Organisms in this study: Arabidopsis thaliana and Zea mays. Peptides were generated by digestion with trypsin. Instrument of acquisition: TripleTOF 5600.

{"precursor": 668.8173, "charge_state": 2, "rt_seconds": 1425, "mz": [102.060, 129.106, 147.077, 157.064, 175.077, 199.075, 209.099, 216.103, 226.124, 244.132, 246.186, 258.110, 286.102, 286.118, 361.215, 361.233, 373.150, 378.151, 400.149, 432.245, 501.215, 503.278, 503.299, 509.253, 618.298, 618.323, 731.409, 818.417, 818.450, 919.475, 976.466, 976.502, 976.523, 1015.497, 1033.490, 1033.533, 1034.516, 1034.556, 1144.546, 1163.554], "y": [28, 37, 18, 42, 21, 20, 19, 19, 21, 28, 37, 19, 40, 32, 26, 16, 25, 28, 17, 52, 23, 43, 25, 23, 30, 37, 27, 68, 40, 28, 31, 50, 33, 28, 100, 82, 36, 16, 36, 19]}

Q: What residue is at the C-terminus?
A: V, that is, valine.

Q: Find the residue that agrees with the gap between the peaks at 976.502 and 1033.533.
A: gap=57.031; residue=glycine (G); residue mass=57.021

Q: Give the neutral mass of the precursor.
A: Using (m/z − 1.00728) × 2, the mass is 1335.620 Da.

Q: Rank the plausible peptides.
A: SSEGGTSLDAADKV
Est. probability: 0.99
Not ruled out: none found

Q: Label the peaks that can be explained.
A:
- 1033.53: y11
- 818.42: y8
- 432.25: y4
- 976.50: y10
- 503.28: y5
- 157.06: b2-H2O
- 286.10: b3-H2O
- 246.19: y2
- 1144.55: y12-H2O
- 976.47: b11
- 618.30: y6
- 1015.50: y11-H2O
- 244.13: internal-DK
- 919.48: y9
- 731.41: y7
- 361.22: y3
- 501.22: b6-H2O
- 175.08: b2
- 258.11: internal-DAA
- 216.10: internal-GGT
- 147.08: a2
- 400.15: b5-H2O

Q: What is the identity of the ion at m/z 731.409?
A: m/z 731.409 is assigned as y7, that is, the last 7 residues (LDAADKV), charge 1+.

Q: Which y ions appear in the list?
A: y2, y3, y4, y5, y6, y7, y8, y9, y10 and y11.